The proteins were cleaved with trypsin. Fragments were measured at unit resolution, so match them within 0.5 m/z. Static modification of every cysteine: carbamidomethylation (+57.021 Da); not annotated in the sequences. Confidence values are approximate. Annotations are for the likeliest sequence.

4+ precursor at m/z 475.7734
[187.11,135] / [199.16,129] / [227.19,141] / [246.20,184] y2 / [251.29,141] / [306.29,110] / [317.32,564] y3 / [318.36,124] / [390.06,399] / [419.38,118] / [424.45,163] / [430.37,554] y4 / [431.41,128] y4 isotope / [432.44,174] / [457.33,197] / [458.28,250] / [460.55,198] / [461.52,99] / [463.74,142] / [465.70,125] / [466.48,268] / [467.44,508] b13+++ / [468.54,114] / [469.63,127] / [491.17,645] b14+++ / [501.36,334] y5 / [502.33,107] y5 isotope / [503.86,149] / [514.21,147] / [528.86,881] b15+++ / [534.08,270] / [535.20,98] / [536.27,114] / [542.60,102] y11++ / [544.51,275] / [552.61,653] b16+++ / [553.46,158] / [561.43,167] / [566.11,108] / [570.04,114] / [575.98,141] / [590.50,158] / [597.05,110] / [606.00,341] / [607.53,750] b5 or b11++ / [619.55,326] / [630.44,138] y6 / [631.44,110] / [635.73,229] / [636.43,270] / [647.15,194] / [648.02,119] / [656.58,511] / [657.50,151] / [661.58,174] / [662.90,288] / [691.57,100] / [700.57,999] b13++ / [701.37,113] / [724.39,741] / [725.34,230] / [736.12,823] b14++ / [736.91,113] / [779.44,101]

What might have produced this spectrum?
DKLIHPIPIGEGEALAAR (99%)